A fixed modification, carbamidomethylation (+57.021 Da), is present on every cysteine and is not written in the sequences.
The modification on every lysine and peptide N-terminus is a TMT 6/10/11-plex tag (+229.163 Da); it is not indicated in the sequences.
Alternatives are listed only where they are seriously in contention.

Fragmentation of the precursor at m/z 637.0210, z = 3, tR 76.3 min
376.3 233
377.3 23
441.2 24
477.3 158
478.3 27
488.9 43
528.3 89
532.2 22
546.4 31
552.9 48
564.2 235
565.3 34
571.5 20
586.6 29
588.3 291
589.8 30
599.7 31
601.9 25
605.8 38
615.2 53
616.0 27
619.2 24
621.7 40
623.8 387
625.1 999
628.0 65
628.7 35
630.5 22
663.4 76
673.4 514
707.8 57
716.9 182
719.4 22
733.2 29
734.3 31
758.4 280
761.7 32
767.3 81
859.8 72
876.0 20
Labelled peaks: 376.3 (y1), 477.3 (y2), 564.2 (y3), 663.4 (y4), 734.3 (b4), 623.8 (b9++), 673.4 (b10++), 716.9 (b11++), 546.4 (y3-H2O), 758.4 (b12-H2O++), 767.3 (b12++ or y12-H2O++), 377.3 (y1 iso1), 478.3 (y2 iso1), 565.3 (y3 iso1)
Assignment: QM(ox)TQELQAAVSTK (prob. 0.90)
Mods: oxidation on M2
Chemical formula: C75[13C]8H143N19[15N]2O27S
Intensity explained: 51%
Protein's organism: Paratrimastix pyriformis

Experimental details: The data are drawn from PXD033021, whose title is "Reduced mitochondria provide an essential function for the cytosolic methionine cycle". The biological material was derived from Paratrimastix pyriformis. Sample details: material: cells; tmt channels: differential centrifugation subcellular fractions (LOPIT). Digestion enzyme: trypsin. Recorded with CID fragmentation (instrument: Orbitrap Fusion). Low-resolution MS/MS; allow 0.5 m/z on fragment masses.